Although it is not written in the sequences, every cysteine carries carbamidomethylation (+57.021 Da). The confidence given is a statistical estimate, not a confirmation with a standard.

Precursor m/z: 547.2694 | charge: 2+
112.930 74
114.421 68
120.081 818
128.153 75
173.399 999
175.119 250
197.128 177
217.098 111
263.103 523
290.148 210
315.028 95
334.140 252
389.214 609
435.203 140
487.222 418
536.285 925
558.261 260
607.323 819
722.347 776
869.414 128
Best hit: [Gln->pyro-Glu]-QIFDAFVDR
Est. probability: 99%
Modifications: cyclisation to pyroglutamate on the N-terminus | Monoisotopic mass: 1092.5240 Da | Matched intensity: 82% | Backbone bonds with an ion: 7 of 8 | Protein: L-glutamate gamma-semialdehyde dehydrogenase (rocA2, A0A0D8FUP3) | Location: 789-797 | Precursor neutral mass: 1092.524 Da | Residues whose order the peaks leave open: Q1-I2
What each peak is: 120.081 (imm. F); 175.119 (y1); 197.128 (a2); 263.103 (internal FD); 290.148 (y2); 334.140 (internal FDA); 389.214 (y3); 435.203 (y7 2+); 487.222 (b4); 536.285 (y4); 558.261 (b5); 607.323 (y5); 722.347 (y6); 869.414 (y7)

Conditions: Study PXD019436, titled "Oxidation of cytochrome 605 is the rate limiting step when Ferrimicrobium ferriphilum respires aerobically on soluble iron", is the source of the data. Species: Ferrimicrobium acidiphilum DSM 19497. Experimental condition: run type: fraction series; strain: DSM 19497; material: cells; fraction: basic reverse phase fraction 11. The enzyme used for digestion was trypsin. The peptide ions were fragmented by HCD; the mass spectrometer was Orbitrap Fusion.